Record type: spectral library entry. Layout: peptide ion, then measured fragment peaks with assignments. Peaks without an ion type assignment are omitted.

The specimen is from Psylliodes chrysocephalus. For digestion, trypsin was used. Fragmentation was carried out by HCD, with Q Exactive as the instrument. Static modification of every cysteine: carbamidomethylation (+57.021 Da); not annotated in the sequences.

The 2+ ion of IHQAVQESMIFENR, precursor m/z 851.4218
175.119 7 y1+
200.102 3 internal QA
223.155 15 a2+
251.150 100 b2+
266.124 12 internal HQ
289.161 15 y2+
299.169 5 internal QAV
361.195 4 b3-H2O+
362.179 4 b3-NH3+
379.208 48 b3+
418.205 7 y3+
436.231 6 internal HQAV
450.245 23 b4+
549.315 16 b5+
565.272 14 y4+
677.373 6 b6+
678.360 9 y5+
785.868 2 y13-H2O++
786.363 4 y13-NH3++
794.881 35 y13++
806.408 5 b7+
842.910 9 precursor-NH3++
896.427 15 y7+
1007.463 2 b9-NH3+
1025.472 16 y8+
1136.493 6 y9-NH3+
1153.529 31 y9+
1252.598 24 y10+
1323.636 38 y11+
1434.680 11 y12-NH3+
1451.692 56 y12+
Reliability: 99%

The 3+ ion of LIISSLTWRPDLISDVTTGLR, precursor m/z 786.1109
173.128 4 internal IS-CO
175.119 5 y1+
197.129 5 internal LT-H2O
199.181 71 a2+
201.123 8 internal IS
215.139 4 internal LT
227.175 52 b2+
288.203 4 y2+
340.259 6 b3+
427.294 3 b4+
496.312 3 b5-H2O+
547.320 6 y5+
646.389 13 y6+
721.903 6 y13++
761.411 7 y7+
814.942 14 y14++
848.449 13 y8+
865.466 29 y15++
922.008 14 y16++
965.525 27 y17++
1000.036 5 y18-H2O++
1009.040 75 y18++
1065.582 100 y19++
1074.622 9 y10+
1286.696 8 y12+
Reliability: 99%